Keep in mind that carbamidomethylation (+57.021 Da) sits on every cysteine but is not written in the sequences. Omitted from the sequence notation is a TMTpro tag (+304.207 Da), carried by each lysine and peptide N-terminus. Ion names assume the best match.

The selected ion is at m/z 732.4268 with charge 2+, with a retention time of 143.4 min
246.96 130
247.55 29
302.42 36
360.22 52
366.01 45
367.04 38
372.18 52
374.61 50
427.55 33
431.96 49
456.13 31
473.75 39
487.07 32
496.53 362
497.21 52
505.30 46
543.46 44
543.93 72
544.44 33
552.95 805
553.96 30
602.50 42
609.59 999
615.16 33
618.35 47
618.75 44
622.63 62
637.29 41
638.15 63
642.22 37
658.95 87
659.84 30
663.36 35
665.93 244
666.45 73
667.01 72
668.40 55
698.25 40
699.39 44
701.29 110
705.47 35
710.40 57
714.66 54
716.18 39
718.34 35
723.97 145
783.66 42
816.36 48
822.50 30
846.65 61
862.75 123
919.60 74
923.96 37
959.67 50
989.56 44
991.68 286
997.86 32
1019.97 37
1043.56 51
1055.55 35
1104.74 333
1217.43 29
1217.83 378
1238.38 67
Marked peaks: y3 360.22, y5 602.50, y7 846.65, b5 862.75, y8 959.67, b6 991.68, b7 1104.74, b8 1217.83
ID: TVLIMELINN
Confidence in the match: very high
Mods: only the fixed ones | Chemical formula: C59[13C]7H115N13[15N]2O19S | Calculated monoisotopic mass: 1462.8390 Da | Explained intensity: 21% | Backbone bonds with an ion: 6 of 9 | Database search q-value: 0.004 | Peptide ends: one end was not made by the enzyme | Stretches of unproven order: T1-V2, I4-M5

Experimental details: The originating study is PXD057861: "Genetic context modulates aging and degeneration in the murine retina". The biological source of the sample is Mus musculus. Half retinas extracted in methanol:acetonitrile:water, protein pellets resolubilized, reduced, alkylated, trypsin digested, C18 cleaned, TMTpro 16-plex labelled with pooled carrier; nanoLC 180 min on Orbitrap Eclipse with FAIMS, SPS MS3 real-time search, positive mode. The digesting enzyme was trypsin. Acquisition details: instrument Orbitrap Eclipse, fragmentation CID. Low-resolution MS/MS; allow 0.5 m/z on fragment masses.